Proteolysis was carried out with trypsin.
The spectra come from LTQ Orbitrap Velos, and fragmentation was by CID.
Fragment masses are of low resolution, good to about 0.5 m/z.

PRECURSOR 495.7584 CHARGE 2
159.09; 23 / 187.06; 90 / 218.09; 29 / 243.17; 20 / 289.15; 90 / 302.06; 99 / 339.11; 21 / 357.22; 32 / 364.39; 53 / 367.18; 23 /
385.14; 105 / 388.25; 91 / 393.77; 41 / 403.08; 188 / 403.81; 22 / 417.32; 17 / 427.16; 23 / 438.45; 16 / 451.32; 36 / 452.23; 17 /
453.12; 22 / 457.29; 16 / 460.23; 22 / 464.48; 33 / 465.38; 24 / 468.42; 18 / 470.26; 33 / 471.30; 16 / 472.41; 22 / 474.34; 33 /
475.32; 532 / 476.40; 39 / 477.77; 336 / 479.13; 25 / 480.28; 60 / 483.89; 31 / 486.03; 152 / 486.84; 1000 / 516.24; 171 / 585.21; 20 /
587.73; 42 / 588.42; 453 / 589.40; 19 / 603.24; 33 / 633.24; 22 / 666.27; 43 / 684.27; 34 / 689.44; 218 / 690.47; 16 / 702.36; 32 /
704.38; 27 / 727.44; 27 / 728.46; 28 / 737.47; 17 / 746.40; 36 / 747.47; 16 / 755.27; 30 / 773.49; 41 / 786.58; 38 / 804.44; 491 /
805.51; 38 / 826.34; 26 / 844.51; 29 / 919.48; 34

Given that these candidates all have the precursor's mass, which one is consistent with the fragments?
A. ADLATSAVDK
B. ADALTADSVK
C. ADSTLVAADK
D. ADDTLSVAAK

Answer: D (ADDTLSVAAK).

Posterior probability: 99%
Fragment ions: 159.09 -> a2 | 187.06 -> b2 | 218.09 -> y2 | 289.15 -> y3 | 302.06 -> b3 | 385.14 -> b4-H2O | 388.25 -> y4 | 403.08 -> b4 | 457.29 -> y5-H2O | 460.23 -> y9²⁺ | 475.32 -> y5 | 476.40 -> y5 M+1 | 486.84 -> prec-H2O²⁺ | 516.24 -> b5 | 585.21 -> b6-H2O | 588.42 -> y6 | 589.40 -> y6 M+1 | 603.24 -> b6 | 684.27 -> b7-H2O | 689.44 -> y7 | 690.47 -> y7 M+1 | 702.36 -> b7 | 755.27 -> b8-H2O | 773.49 -> b8 | 804.44 -> y8 | 805.51 -> y8 M+1 | 826.34 -> b9-H2O | 844.51 -> b9 | 919.48 -> y9